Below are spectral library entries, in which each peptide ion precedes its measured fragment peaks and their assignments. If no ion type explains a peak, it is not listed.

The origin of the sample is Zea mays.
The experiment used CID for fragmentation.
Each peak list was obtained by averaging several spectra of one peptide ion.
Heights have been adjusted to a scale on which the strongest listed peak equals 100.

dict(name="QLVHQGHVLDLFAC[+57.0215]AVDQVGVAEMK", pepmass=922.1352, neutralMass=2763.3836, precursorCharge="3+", masses=[478.224,564.293,620.837,634.315,694.372,729.890,730.387,733.385,800.410,801.401,809.898,810.404,845.422,861.442,894.957,895.454,916.449,976.466,1016.497,1075.529,1146.569,1306.602], heights=[43,100,78,87,71,65,67,62,61,36,34,37,50,43,37,48,39,91,26,59,54,35], assignment=["y4","b10 2+","b11 2+","y6","b12 2+","b13 2+","b13 2+ M+1","y7","b7","b7 M+1","b14 2+","b14 2+ M+1","b15 2+","y8","b16 2+","b16 2+ M+1","p-NH3 3+","y9","b18 2+","y10","y11","y12"])
Match probability: 99%

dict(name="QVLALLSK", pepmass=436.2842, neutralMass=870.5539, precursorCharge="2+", masses=[210.120,234.142,324.189,347.219,394.238,395.215,427.270,460.301,507.322,508.318,531.341,620.399,621.391,644.420,707.443,743.485], heights=[25,26,18,24,71,23,30,48,20,11,96,19,11,100,18,28], assignment=["b2-H2O","y2","b3-NH3","y3","b4-H2O","b4-NH3","p-H2O 2+","y4","b5-H2O","b5-H2O M+1","y5","b6-H2O","b6-NH3","y6","b7-H2O","y7"])
Match probability: 99%

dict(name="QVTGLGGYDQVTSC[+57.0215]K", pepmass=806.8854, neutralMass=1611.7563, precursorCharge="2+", masses=[307.133,329.182,369.172,386.198,394.167,471.287,482.253,495.218,499.278,538.288,539.269,556.300,594.289,614.281,642.787,684.794,693.313,722.337,776.386,797.872,798.370,837.371,874.372,1000.420,1057.445,1097.461,1114.469,1284.578,1385.618,1386.615], heights=[7,6,27,12,14,8,16,20,26,9,12,8,17,18,7,5,27,12,4,82,100,24,4,14,19,3,82,14,13,14], assignment=["y2","b3","b4-NH3","b4","y3","a5","b5-NH3","y4","b5","b6-H2O","b6-NH3","b6","y5","y11 2+","y12 2+","y13-NH3 2+","y13 2+","y6","b8","p-H2O 2+","p-NH3 2+","y7","b9-NH3","y8","y9","y10-NH3","y10","y12","y13","y13 M+1"])
Match probability: 99%